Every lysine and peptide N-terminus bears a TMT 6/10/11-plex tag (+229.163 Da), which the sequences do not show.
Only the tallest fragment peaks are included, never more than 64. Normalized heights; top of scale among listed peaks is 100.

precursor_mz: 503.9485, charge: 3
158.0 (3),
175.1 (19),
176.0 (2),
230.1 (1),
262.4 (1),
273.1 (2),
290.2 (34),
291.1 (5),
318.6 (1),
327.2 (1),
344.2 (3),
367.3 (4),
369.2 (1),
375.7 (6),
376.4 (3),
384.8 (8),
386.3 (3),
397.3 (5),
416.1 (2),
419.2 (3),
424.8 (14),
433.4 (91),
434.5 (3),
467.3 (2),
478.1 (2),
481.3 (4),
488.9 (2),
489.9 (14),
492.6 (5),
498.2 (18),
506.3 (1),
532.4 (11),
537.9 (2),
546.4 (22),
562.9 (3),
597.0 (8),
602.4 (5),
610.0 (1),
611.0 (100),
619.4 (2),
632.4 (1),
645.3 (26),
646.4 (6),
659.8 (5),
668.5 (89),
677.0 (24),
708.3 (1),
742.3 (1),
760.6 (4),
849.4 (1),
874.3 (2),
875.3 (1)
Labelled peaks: 158.0 -> y1-NH3; 175.1 -> y1; 273.1 -> y2-NH3; 290.2 -> y2; 386.3 -> b1; 419.2 -> y3; 433.4 -> b5^2+; 489.9 -> b6^2+; 498.2 -> parent-H2O^3+; 532.4 -> y4; 546.4 -> b7^2+; 562.9 -> y9^2+; 611.0 -> b8^2+; 645.3 -> y5; 646.4 -> y5 iso1; 668.5 -> b9^2+; 760.6 -> y6; 874.3 -> y7; 875.3 -> y7 iso1
Rank 1: RHLNDLLEDR
Chance of being right: 99%
PTMs: only the fixed ones
Formula: C61[13C]4H109N20[15N]O20
Precursor error: -1.7 ppm
Matched intensity: 78%
Cleavages seen: 8 of 9
Observed mass: 1508.824 Da
Stretches of unproven order: H2-L3

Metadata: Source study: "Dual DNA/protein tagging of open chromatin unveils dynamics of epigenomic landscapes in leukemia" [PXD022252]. The specimen is from Homo sapiens. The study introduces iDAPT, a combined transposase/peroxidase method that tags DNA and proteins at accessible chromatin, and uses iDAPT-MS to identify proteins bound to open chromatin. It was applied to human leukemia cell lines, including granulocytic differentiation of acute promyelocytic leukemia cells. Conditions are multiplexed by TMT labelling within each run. Conditions of this sample: material: nuclear lysate; extract: streptavidin enrichment of biotin-tagged chromatin proteins. Digestion enzyme: trypsin. Recorded with CID fragmentation (instrument: LTQ Orbitrap). Fragments were measured at unit resolution, so match them within 0.5 m/z.